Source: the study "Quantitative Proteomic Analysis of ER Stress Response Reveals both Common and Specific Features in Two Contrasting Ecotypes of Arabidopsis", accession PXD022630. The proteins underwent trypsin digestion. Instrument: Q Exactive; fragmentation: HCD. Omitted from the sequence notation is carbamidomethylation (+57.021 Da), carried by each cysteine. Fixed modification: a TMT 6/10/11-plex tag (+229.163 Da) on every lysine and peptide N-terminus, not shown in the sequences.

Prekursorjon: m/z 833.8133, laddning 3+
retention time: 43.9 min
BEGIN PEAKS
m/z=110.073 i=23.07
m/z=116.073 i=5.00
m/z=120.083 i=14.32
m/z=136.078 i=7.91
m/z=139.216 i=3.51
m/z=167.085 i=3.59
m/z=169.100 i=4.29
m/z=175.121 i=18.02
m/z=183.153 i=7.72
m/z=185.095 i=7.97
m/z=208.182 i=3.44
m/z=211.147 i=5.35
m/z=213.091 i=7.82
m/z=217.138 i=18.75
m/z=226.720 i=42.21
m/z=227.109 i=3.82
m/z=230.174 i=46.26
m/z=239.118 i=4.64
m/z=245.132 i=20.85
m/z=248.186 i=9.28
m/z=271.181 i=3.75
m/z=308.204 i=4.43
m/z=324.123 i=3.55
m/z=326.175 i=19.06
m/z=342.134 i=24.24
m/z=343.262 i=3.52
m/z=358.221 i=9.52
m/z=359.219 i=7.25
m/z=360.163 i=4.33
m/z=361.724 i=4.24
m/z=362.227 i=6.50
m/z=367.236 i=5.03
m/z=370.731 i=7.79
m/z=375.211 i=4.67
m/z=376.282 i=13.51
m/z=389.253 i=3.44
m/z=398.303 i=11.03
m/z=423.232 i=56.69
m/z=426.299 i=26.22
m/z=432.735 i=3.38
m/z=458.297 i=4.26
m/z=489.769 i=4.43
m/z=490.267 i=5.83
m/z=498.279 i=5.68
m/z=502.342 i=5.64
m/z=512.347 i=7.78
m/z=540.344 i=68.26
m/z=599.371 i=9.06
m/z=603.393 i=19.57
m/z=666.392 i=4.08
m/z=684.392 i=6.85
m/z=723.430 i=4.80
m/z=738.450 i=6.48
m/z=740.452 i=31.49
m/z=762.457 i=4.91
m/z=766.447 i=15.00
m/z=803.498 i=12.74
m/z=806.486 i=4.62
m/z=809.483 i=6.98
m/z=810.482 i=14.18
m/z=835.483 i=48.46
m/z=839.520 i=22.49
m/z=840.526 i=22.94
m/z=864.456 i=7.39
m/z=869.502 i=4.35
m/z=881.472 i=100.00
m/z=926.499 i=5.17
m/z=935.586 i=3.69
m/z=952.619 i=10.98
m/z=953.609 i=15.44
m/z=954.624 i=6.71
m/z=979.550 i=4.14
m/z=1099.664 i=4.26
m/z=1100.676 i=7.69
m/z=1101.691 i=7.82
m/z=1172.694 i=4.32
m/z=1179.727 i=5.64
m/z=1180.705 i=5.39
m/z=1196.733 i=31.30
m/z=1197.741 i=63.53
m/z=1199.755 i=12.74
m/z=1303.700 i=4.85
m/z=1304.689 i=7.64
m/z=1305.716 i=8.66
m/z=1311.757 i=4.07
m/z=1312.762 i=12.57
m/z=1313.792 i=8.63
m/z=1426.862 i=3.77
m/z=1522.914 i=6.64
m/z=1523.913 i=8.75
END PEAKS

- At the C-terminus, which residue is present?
  Arginine [R].

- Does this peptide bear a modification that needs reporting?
  No modification to report.

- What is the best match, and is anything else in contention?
  PVNPEDPPLDPFLVHTLTIR (very strong)

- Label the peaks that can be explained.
  110.073: H immonium | 120.083: F immonium | 175.121: y1 | 230.174: cleaved tag | 271.181: y2-NH3 | 308.204: internal-PPL | 324.123: internal-PED-H2O | 326.175: internal-PLD | 342.134: internal-PED | 358.221: internal-PFL | 360.163: internal-DPF | 361.724: y6-H2O 2+ | 370.731: y6 2+ | 389.253: y3 | 398.303: a2 | 423.232: internal-DPPL | 426.299: b2 | 502.342: y4 | 512.347: a3 | 540.344: b3 | 603.393: y5 | 723.430: y6-NH3 | 738.450: a5 | 740.452: y6 | 766.447: b5 | 839.520: y7 | 840.526: y7 13C | 864.456: b6-NH3 | 881.472: b6 | 935.586: y8-NH3 | 952.619: y8 | 1099.664: y9 | 1179.727: y10-NH3 | 1196.733: y10 | 1303.700: b10 | 1304.689: b10 13C | 1311.757: y11